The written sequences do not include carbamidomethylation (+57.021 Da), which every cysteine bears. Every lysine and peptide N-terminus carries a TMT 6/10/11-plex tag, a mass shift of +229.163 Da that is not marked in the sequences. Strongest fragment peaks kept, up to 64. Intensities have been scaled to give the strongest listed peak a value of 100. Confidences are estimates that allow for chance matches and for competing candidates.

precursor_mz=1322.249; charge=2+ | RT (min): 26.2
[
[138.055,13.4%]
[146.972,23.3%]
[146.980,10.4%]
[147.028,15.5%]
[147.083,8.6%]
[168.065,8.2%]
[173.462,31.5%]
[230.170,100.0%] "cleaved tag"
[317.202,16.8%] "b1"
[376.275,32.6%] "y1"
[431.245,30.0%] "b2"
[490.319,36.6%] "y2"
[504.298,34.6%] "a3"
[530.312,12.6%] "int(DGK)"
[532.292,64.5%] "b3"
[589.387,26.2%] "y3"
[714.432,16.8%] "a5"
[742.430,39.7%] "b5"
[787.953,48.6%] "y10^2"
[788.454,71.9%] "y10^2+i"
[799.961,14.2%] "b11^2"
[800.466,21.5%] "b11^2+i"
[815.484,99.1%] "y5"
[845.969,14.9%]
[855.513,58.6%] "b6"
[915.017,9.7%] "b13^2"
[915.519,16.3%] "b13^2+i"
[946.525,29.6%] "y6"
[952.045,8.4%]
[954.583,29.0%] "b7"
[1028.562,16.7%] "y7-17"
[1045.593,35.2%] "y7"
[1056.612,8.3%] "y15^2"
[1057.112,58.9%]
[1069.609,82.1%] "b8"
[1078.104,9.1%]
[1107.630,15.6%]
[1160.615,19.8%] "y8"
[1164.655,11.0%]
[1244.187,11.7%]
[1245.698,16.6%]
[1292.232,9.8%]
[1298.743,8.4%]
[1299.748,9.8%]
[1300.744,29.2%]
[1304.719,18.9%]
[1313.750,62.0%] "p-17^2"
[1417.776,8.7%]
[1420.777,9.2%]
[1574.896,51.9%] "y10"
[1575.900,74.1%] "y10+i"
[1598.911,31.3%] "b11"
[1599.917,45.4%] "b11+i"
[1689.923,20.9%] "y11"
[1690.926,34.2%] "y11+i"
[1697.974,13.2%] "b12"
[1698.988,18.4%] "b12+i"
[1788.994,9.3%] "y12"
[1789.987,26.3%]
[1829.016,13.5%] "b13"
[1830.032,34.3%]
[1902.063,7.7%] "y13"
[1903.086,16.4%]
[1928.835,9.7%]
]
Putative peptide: SNTPILVDGKDVMPEVNK
Chance of being right: 99%
Intensity explained: 76%; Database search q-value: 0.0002; Protein: Glucose-6-phosphate isomerase (GPI, P06744); Protein's organism: Homo sapiens

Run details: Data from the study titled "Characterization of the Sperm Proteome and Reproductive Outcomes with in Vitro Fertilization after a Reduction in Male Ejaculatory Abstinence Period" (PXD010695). This sample is of Homo sapiens origin. Recorded for this sample: material: sperm from semen; clinical group: normal. The proteins underwent trypsin digestion. Precursors were fragmented using HCD; instrument: Orbitrap Fusion.